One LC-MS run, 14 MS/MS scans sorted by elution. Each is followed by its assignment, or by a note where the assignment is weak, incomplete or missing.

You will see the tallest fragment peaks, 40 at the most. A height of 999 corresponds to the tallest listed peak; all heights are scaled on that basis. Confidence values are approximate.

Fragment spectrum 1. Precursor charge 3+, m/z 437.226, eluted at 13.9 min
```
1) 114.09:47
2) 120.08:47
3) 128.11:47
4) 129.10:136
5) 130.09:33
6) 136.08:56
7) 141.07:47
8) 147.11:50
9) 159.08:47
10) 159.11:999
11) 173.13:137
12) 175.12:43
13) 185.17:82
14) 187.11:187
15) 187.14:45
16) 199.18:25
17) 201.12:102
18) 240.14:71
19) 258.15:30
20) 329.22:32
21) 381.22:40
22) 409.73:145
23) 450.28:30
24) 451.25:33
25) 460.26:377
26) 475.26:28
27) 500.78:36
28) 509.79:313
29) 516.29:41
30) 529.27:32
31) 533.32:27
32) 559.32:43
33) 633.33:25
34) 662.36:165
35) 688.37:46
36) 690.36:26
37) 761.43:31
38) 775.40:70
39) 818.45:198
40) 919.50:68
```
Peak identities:
mz,ion
129.10,y1-H2O+
130.09,y1-NH3+
136.08,imm. Y
147.11,y1+
159.08,a2+
201.12,y2-NH3+
381.22,y3+
Possible sequences: {"ADTIDKGVEYAK": 0.60, "other": 0.40}

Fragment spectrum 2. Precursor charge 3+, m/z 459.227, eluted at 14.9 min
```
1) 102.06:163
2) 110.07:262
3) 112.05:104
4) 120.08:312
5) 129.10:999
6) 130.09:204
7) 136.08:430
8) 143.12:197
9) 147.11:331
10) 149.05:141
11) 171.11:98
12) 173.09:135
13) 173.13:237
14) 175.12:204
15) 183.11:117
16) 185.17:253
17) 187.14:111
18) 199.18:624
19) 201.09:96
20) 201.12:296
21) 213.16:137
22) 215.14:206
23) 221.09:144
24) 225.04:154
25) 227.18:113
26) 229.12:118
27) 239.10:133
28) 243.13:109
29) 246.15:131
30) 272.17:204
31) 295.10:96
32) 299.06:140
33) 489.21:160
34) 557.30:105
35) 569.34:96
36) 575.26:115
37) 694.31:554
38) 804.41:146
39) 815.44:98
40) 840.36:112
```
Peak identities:
mz,ion
110.07,imm. H
120.08,imm. F
129.10,y1-H2O+
130.09,y1-NH3+
147.11,y1+
199.18,a2+
227.18,b2+
489.21,y8++
575.26,y10++
840.36,y7+
Possible sequences: {"IITAHSDSPC(+57.02)FK": 0.90}

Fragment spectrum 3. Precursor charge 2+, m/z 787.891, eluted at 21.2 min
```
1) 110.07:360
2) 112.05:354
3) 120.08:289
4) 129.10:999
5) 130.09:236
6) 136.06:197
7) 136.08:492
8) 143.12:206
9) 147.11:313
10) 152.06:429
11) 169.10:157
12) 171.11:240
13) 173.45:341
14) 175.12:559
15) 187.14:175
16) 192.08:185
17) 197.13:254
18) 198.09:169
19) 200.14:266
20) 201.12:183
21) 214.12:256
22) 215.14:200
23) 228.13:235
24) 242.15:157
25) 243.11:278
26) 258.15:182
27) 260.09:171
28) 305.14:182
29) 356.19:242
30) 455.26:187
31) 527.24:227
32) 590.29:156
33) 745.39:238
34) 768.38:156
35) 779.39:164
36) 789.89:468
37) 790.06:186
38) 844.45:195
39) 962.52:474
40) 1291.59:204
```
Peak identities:
mz,ion
143.12,a2+
171.11,b2+
175.12,y1+
590.29,y5+
779.39,precursor-NH3++
1291.59,y12+
Possible sequences: {"VAISSANDNIEQASR": 0.75, "KEHMELM(+15.99)SRLER": 0.05, "other": 0.20}

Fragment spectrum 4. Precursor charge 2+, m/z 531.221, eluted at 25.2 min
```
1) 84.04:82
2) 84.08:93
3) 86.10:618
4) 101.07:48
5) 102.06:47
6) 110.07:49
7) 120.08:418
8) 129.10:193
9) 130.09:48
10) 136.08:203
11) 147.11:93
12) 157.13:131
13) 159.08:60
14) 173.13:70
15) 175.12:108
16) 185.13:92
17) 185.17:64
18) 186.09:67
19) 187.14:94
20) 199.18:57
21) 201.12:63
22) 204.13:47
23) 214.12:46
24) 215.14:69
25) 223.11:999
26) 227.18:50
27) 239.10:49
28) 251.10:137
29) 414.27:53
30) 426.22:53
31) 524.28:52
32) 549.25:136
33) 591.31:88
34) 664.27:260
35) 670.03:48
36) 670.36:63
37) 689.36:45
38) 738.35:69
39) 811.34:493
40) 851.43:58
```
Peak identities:
mz,ion
84.04,imm. E-H2O
102.06,imm. E
120.08,imm. F
136.08,imm. Y
175.12,y1+
223.11,a2+
251.10,b2+
549.25,y4+
664.27,y5+
811.34,y6+
Possible sequences: {"SYFDENMR": 0.98}

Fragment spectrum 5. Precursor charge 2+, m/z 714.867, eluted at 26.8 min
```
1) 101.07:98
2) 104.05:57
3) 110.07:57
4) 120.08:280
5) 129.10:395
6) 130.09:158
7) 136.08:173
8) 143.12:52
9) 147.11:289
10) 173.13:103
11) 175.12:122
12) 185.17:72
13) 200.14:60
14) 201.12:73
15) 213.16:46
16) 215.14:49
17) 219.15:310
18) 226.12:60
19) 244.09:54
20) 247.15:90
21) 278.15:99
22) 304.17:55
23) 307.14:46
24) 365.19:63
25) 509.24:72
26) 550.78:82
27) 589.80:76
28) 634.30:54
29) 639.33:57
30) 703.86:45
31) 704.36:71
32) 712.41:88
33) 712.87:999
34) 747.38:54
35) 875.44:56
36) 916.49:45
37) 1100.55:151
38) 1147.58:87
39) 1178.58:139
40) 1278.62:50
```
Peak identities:
mz,ion
101.07,imm. Q
104.05,imm. M
173.13,a2+
175.12,y1+
201.12,b2+
304.17,y2+
365.19,y6-H2O++
550.78,y9++
634.30,y5+
747.38,y6+
875.44,y7+
1100.55,y9+
Possible sequences: {"LSQPQQLMAQER": 0.99}

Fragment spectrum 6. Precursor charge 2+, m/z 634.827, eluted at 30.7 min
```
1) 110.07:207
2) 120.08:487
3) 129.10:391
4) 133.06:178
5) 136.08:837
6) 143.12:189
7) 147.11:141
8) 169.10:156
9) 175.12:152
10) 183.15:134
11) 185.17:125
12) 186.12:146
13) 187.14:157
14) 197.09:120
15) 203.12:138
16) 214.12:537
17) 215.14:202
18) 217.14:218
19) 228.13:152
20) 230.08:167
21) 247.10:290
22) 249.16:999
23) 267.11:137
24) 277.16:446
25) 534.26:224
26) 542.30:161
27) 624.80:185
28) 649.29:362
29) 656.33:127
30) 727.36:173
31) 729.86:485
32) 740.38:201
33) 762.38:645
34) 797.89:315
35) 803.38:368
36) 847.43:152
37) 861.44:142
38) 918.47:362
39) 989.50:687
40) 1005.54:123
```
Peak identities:
mz,ion
133.06,y1+
215.14,a2+
230.08,y2-NH3+
247.10,y2+
542.30,y5+
656.33,b7+
727.36,b8+
Possible sequences: {"EIAAAAEAPVVNN": 0.85, "other": 0.15}
Probably mixed in: YLAGVLDSNASR [z=2] - y1+ 175.12, b2+ 277.16, y5+ 534.26, y6+ 649.29, y7+ 762.38, y8+ 861.44, y9+ 918.47, y10+ 989.50

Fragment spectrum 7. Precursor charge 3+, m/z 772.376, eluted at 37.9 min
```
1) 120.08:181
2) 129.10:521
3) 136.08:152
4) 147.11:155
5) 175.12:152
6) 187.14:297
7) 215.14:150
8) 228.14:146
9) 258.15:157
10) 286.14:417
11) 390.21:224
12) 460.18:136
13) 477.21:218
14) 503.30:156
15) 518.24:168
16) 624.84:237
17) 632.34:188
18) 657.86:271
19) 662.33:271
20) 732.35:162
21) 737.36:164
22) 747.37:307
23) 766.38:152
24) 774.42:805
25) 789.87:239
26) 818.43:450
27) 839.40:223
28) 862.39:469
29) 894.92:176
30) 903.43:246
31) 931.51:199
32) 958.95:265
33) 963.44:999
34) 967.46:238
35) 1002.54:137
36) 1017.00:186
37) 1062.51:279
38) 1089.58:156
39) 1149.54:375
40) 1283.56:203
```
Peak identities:
mz,ion
120.08,imm. F
175.12,y1+
390.21,y3+
503.30,y4+
632.34,y5+
747.37,y6+
766.38,precursor-H2O+++
862.39,y7+
963.44,y8+
1062.51,y9+
1149.54,y10+
Possible sequences: {"KFDNFKGESLSVTDDEISQR": 0.90}

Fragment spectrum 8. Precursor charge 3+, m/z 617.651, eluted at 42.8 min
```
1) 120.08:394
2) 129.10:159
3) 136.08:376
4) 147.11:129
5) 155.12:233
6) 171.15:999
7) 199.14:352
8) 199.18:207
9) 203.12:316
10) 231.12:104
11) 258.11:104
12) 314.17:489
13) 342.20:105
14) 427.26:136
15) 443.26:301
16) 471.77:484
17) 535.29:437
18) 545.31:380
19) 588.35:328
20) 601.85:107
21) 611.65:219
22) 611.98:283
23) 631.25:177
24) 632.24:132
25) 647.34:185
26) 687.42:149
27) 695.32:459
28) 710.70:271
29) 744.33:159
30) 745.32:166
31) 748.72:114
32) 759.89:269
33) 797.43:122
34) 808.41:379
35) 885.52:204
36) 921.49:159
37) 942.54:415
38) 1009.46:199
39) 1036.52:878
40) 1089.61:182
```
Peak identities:
mz,ion
120.08,imm. F
136.08,imm. Y
258.11,b2+
443.26,y8++
471.77,y9++
545.31,y10++
588.35,y5+
601.85,y11++
611.65,precursor-H2O+++
611.98,precursor-NH3+++
631.25,b5-H2O+
632.24,b5-NH3+
687.42,y6+
744.33,b6-H2O+
745.32,b6-NH3+
797.43,y14++
885.52,y8+
942.54,y9+
1089.61,y10+
Possible sequences: {"QEYNNLFGPTVGDKIR": 0.90}
Probably mixed in: VVDLLC(+57.02)PYQK [z=2] - y1+ 147.11, b2+ 199.14, b3+ 314.17, b4+ 427.26, y4+ 535.29, y5+ 695.32, y6+ 808.41, y7+ 921.49, y8+ 1036.52

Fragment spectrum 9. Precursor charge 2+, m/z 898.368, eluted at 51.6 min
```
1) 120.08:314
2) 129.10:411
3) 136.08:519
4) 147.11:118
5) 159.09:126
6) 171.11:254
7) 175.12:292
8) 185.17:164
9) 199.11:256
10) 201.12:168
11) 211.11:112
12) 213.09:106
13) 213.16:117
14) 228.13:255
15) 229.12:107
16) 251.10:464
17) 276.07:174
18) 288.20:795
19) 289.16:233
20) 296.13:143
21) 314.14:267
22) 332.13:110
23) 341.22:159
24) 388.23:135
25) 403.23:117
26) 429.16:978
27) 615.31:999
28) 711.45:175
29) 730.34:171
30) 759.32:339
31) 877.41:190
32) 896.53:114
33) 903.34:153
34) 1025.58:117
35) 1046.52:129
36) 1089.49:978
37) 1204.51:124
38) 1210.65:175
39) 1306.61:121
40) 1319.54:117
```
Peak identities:
mz,ion
120.08,imm. F
136.08,imm. Y
171.11,internal PT-CO
175.12,y1+
199.11,internal PT
201.12,internal DI-CO
213.09,internal DP
229.12,internal DI
251.10,a2+
288.20,y2+
296.13,internal PTD-H2O
314.14,internal PTD
403.23,y3+
429.16,internal PTDD
615.31,y5+
730.34,y6+
759.32,y13++
877.41,y7+
1089.49,y9+
1204.51,y10+
1319.54,y11+
Possible sequences: {"DYPTDDPDFDPDDIR": 0.99}

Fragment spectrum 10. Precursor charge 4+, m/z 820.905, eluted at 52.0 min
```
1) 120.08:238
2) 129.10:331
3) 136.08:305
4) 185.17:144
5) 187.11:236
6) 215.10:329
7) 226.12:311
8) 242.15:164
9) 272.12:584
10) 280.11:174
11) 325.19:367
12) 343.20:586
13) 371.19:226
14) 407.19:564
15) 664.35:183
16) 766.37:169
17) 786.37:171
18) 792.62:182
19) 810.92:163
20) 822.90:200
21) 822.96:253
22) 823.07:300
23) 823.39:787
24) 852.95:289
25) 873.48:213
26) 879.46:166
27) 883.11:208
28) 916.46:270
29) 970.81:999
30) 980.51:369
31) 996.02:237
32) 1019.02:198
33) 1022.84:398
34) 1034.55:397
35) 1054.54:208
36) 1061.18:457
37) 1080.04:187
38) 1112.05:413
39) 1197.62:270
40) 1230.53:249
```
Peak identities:
mz,ion
120.08,imm. F
136.08,imm. Y
187.11,a2+
215.10,b2+
272.12,b3+
343.20,a4+
371.19,b4+
664.35,y17+++
810.92,y13++
879.46,y7+
916.46,y24+++
970.81,y25+++
980.51,y8+
996.02,y17++
1022.84,y27+++
1061.18,y28+++
Possible sequences: {"VDGVYTADPEKDPTATKFDHITYEEVIAR": 0.90}

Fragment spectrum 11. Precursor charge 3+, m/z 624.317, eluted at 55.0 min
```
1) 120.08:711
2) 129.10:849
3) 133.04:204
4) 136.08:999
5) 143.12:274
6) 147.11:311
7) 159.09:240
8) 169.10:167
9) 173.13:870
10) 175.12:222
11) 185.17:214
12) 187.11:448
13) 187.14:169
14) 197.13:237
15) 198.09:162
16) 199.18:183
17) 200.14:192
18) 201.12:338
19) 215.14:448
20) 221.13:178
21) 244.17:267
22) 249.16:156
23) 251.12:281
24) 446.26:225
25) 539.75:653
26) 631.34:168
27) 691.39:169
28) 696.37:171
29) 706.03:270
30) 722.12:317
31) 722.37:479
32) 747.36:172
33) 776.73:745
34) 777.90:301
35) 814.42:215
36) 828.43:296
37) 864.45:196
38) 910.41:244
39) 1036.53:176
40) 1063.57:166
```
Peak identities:
mz,ion
120.08,imm. F
129.10,y1-H2O+
133.04,imm. C(cam)
136.08,imm. Y
147.11,y1+
198.09,b3-H2O+
244.17,y2+
696.37,y11++
777.90,y12++
828.43,y13++
1036.53,y8+
Possible sequences: {"GSATYELIFTDC(+57.02)RIPK": 0.90}

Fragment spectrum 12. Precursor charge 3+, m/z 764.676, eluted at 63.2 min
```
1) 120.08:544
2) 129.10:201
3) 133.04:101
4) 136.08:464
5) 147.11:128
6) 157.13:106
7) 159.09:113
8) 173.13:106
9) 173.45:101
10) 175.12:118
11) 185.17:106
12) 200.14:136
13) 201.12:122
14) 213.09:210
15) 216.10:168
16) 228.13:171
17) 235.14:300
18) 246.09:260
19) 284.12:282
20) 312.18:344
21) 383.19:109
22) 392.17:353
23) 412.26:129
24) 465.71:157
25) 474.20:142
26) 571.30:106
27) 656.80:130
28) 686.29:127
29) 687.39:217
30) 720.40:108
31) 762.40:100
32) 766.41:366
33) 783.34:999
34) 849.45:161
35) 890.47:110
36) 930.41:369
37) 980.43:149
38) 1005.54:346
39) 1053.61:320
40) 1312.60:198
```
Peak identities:
mz,ion
120.08,imm. F
133.04,imm. C(cam)
136.08,imm. Y
159.09,imm. W
175.12,y1+
213.09,internal PD
235.14,a2+
284.12,internal PDA
312.18,y2+
383.19,internal PDAV
392.17,y7++
465.71,y8++
656.80,y12++
686.29,y6+
783.34,y7+
930.41,y8+
980.43,b8+
1312.60,y12+
Possible sequences: {"YVC(+57.02)SNGWLPDAVFPGSDDHR": 0.90}

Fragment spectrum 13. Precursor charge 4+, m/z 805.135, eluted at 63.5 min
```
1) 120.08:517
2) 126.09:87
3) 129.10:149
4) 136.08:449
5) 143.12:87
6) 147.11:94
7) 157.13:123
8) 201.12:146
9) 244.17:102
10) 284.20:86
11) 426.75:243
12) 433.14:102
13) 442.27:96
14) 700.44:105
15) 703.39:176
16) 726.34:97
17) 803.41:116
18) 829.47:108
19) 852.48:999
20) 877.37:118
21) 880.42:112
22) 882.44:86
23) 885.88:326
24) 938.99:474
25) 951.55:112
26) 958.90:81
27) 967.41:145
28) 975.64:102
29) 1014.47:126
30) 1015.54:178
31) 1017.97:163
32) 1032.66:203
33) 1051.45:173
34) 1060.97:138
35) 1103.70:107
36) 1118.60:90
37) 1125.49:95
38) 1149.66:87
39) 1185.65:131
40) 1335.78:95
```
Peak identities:
mz,ion
120.08,imm. F
129.10,y1-H2O+
136.08,imm. Y
147.11,y1+
244.17,y2+
426.75,y8++
442.27,y4+
852.48,y8+
877.37,b16-NH3++
885.88,b16++
951.55,y9+
958.90,b17-NH3++
967.41,b17++
1051.45,b19-H2O++
1185.65,y11+
Possible sequences: {"QADKHDTNALDSESEEYVSFVPAELPTPK": 0.90}

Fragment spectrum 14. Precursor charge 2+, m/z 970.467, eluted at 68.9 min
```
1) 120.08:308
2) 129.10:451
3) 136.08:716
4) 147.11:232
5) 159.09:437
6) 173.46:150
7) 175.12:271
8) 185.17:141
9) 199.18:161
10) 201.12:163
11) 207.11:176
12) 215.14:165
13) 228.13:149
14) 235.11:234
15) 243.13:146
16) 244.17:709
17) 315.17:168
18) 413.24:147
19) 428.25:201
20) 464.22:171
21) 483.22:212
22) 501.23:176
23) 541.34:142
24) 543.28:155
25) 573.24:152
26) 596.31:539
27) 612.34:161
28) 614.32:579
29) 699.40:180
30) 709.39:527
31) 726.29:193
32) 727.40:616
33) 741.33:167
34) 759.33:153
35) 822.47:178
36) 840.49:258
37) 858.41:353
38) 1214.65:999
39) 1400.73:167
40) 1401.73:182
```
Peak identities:
mz,ion
129.10,y1-H2O+
136.08,imm. Y
147.11,y1+
159.09,imm. W
207.11,a2+
235.11,b2+
244.17,y2+
315.17,internal QSV
573.24,internal PDMTQ
726.29,b6+
1214.65,y11+
1400.73,y12+
1401.73,y12+ M+1
Possible sequences: {"YASSMWPDMTQSVVIPK": 0.90}

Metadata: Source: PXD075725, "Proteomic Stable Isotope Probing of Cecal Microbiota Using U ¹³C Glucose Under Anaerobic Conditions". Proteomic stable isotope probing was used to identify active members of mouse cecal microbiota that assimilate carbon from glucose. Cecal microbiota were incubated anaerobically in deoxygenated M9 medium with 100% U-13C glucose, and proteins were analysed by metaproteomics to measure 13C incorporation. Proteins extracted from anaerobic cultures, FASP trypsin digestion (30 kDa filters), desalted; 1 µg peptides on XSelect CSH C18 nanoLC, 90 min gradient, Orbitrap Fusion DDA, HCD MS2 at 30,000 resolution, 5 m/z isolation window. Experimental condition: organism: mouse cecal microbiota; treatment: 100% U-13C glucose labelling; medium: deoxygenated M9 medium with 0.3 g/L sodium thioglycolate; setting: anaerobic incubation. Protease for the digest: trypsin. Acquisition details: instrument Orbitrap Fusion Lumos, fragmentation HCD.